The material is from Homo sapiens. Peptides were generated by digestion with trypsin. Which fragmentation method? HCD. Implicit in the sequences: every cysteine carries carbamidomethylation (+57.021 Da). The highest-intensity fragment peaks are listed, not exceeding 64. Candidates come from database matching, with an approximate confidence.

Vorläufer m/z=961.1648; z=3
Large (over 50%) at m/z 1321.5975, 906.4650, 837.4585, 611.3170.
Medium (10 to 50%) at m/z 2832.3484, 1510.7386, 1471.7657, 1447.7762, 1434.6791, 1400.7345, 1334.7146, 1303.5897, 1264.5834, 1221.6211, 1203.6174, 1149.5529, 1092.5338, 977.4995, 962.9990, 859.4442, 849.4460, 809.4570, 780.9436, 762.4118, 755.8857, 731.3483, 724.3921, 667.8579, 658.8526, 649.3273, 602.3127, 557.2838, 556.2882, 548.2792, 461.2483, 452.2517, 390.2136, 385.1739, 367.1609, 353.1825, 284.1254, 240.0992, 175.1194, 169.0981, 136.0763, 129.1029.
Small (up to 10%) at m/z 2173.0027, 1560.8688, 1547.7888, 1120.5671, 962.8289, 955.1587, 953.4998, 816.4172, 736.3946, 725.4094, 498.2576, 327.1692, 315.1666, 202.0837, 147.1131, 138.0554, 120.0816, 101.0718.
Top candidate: RVGQDPALPADTLLLGDGDAGSLTSASQR - confident
Calculated mass: 2880.4577 Da
Mass error: +5.1 ppm
Explained intensity: 73%
Bond coverage: 20 of 28
Species: Homo sapiens
Precursor neutral mass: 2880.473 Da
Peak assignments:
101.0718	imm(Q)
169.0981	internal-PA
175.1194	y1
284.1254	internal-DPA
327.1692	b6^2
385.1739	internal-PADT
390.2136	y3
461.2483	y4
498.2576	internal-PADTL
548.2792	y5
556.2882	b5
602.3127	b12-H2O^2
611.3170	b12^2
649.3273	y6
658.8526	b13-H2O^2
667.8579	b13^2
724.3921	b14^2
762.4118	y7
780.9436	b15^2
809.4570	b16^2
837.4585	b8
849.4460	y8
906.4650	y9
955.1587	precursor-H2O^3
977.4995	y10
1092.5338	y11
1120.5671	b11
1149.5529	y12
1203.6174	b12-H2O
1221.6211	b12
1264.5834	y13
1303.5897	y14-H2O
1321.5975	y14
1334.7146	b13
1434.6791	y15
1447.7762	b14
1547.7888	y16
1560.8688	b15